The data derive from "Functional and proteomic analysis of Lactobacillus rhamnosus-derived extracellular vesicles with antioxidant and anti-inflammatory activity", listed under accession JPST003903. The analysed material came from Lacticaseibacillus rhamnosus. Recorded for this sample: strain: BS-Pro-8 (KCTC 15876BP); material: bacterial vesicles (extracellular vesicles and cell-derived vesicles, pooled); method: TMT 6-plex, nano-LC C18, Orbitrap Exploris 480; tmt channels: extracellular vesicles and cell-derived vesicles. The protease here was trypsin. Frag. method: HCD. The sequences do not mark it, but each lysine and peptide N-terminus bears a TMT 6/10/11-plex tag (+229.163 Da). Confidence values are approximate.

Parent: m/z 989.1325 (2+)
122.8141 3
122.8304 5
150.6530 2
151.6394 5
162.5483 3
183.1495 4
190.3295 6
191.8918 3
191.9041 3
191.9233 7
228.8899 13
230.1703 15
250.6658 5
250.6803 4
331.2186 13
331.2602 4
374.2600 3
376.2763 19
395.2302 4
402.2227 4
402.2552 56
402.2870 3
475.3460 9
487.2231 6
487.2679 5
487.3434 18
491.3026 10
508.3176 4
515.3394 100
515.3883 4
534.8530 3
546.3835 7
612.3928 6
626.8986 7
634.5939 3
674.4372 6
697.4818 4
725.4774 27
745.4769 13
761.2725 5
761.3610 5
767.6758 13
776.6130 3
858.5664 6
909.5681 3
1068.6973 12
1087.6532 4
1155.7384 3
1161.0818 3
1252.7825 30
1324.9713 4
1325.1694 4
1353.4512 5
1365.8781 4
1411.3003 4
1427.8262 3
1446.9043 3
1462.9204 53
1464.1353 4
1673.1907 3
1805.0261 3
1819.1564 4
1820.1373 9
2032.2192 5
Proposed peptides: {"TAIPLPSPIIAQAVK": 0.99}
Mods: only the fixed ones
Monoisotopic mass: 1976.2440 Da
Share of listed intensity explained: 70%
Backbone bonds with an ion: 13 of 14
Observed mass: 1976.250 Da
Stretches of unproven order: P8-I9
Labelled peaks: cleaved tag = 230.17 | b1 = 331.22 | a2 = 374.26 | y1 = 376.28 | internal PLPS = 395.23 | b2 = 402.26 | y2 = 475.35 | a3 = 487.34 | internal PSPII = 508.32 | b3 = 515.34 | y8^2 = 534.85 | y3 = 546.38 | b4 = 612.39 | y10^2 = 626.90 | y4 = 674.44 | a5 = 697.48 | b5 = 725.48 | y5 = 745.48 | y6 = 858.57 | b7 = 909.57 | y8 = 1068.70 | y9 = 1155.74 | y10 = 1252.78 | y11 = 1365.88 | y12 = 1462.92